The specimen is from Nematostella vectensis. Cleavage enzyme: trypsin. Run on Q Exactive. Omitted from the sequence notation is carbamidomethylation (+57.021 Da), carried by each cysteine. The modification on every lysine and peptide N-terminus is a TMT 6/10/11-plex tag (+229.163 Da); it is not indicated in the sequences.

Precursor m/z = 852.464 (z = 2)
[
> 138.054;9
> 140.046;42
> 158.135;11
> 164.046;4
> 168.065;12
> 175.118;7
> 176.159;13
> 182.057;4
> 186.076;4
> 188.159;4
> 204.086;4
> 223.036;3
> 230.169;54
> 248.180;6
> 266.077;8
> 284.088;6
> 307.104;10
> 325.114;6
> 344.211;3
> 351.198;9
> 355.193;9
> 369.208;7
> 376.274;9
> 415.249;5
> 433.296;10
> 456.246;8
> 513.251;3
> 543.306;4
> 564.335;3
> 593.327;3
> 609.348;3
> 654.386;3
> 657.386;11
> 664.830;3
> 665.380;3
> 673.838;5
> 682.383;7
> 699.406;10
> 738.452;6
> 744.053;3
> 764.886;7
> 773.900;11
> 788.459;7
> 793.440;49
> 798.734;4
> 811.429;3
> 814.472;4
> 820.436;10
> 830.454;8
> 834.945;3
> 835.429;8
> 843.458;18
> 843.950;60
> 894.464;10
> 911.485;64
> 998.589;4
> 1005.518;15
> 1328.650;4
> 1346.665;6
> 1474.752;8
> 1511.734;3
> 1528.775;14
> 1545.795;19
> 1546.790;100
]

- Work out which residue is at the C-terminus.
  Lysine, i.e. K.

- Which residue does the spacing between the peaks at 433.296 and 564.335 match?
  The observed gap, 131.039, agrees with the residue mass of methionine (M), 131.040.

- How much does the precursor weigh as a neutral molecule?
  Subtract 1.00728 from the m/z and multiply the result by 2: 1702.913 Da.

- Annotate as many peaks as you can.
  376.27 y1 | 433.30 y2 | 564.34 y3 | 665.38 y4 | 793.44 y6 | 1005.52 y8 | 344.21 b2 | 415.25 b3 | 543.31 b4 | 699.41 b5 | 911.49 b7 | 456.25 b7²⁺ | 1328.65 b12 | 664.83 b12²⁺ | 682.38 b5-NH3 | 894.46 b7-NH3 | 843.46 prec-H2O²⁺ | 843.95 prec-NH3²⁺ | 230.17 tag ion

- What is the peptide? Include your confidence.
  GGAQRPN[Deamidated]GATMGK (near certain)